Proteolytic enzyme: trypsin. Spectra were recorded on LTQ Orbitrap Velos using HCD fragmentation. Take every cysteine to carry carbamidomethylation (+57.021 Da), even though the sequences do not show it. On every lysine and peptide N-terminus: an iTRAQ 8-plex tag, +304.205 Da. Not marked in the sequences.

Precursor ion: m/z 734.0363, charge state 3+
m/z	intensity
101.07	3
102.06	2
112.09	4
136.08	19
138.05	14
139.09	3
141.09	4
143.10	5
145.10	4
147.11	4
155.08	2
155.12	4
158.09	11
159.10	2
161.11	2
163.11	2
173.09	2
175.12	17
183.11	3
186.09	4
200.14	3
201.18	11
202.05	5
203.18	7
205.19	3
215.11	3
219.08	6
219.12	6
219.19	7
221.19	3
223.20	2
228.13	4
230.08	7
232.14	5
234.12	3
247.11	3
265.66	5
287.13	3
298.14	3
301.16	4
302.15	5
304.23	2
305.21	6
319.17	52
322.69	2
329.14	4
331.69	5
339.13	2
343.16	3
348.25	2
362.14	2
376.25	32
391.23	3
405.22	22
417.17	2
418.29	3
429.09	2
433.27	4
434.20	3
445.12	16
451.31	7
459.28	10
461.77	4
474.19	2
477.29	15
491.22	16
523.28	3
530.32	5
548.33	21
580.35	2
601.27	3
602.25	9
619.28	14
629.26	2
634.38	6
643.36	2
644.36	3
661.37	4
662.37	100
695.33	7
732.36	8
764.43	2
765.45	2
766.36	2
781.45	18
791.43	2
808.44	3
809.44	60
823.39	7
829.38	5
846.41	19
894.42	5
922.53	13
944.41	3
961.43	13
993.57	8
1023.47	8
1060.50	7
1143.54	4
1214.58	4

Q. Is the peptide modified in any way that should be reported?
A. Yes, modified as follows: oxidation on M8.

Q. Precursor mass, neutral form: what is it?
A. From (m/z − 1.00728) × 3 we get 2199.087 Da.

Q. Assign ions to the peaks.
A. 101.07 immonium Q, 112.09 immonium R-NH3, 155.08 int(TA-H2O), 158.09 y1-NH3, 173.09 int(TA), 175.12 y1, 186.09 int(AN), 200.14 int(NL-CO), 215.11 y2-NH3, 219.08 int(AM(+15.99)), 219.12 int(M(+15.99)V-CO), 228.13 int(NL), 230.08 int(DN), 232.14 y2, 247.11 int(M(+15.99)V), 287.13 int(TAN), 301.16 y3-H2O, 302.15 y3-NH3, 305.21 tag ion, 319.17 y3, 329.14 int(VDN), 343.16 int(DNL), 348.25 a1, 362.14 int(M(+15.99)VD), 376.25 b1, 417.17 y4-NH3, 434.20 y4, 459.28 b2-H2O, 474.19 y5-NH3, 477.29 b2, 491.22 y5, 530.32 b3-H2O, 548.33 b3, 601.27 y6-H2O, 602.25 y6-NH3, 619.28 y6, 634.38 a4, 644.36 b4-H2O, 662.37 b4, 732.36 y7, 781.45 a5, 791.43 b5-H2O, 809.44 b5, 829.38 y8-NH3, 846.41 y8, 922.53 b6, 944.41 y9-NH3, 961.43 y9, 993.57 b7, 1060.50 y10, 1143.54 y11-CH4SO, 1214.58 y12-CH4SO

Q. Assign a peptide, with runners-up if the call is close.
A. ATANFLAM(+15.99)VDNLQGDSGR
Est. probability: 99%